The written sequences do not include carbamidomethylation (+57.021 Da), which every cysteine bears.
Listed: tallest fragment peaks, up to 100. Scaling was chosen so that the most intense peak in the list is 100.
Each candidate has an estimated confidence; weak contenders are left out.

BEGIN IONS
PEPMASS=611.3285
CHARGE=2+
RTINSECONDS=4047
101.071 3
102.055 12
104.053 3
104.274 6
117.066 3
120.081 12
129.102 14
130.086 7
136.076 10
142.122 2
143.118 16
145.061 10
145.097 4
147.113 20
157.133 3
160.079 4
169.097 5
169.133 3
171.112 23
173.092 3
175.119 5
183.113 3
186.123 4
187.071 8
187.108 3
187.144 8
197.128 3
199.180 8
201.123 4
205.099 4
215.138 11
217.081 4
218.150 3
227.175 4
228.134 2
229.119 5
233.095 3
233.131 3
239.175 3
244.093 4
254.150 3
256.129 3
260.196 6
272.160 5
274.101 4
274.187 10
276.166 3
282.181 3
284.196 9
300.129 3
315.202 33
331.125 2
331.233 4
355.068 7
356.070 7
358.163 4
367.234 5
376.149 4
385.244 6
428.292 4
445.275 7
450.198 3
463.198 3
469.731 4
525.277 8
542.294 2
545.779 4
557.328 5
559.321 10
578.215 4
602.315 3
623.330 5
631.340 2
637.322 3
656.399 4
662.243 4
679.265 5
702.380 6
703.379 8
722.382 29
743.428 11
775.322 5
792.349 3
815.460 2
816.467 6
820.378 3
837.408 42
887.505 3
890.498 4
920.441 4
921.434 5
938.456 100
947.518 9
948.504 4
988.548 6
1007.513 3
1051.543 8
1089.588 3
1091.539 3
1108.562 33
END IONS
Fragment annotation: y1 (147.113) | y2 (260.196) | y3 (331.233) | y4 (445.275) | y5 (559.321) | y6 (722.382) | y7 (837.408) | y8 (938.456) | y8^2+ (469.731) | y9 (1051.543) | y10 (1108.562) | b2 (171.112) | b3 (284.196) | b4 (385.244) | y1-H2O (129.102) | y1-NH3 (130.086) | y5-NH3 (542.294) | y7-NH3 (820.378) | y8-H2O (920.441) | y8-NH3 (921.434) | y10-NH3 (1091.539) | y10-H2O^2+ (545.779) | b4-H2O (367.234) | a2 (143.118) | precursor-H2O^2+ (602.315) | internal IT-CO (187.144) | internal IT-H2O (197.128) | internal IT (215.138) | internal TD (217.081) | internal GIT-H2O (254.150) | internal GIT (272.160) | internal NNA (300.129) | imm(Y) (136.076)
Ranked matches:
- LGITDYNNALK | 99%
Molecular formula: C54H88N14O18
Calculated mass: 1220.6401 Da
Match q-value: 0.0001
Precursor neutral mass: 1220.642 Da
Residues the ladder does not order: none

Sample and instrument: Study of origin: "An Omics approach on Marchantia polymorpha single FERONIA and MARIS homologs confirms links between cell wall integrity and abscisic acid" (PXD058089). The sample analysed here came from Marchantia polymorpha. Experimental condition: run type: fraction series; material: thallus with rhizoids; pooled conditions: Tak-1, Tak-2, Mpfer-1, Mpmri-1; extract: strong cation exchange fractionation; fraction: SCX fraction 5. The proteins had been digested by trypsin. Fragment spectra were generated by HCD and measured on Q Exactive Plus.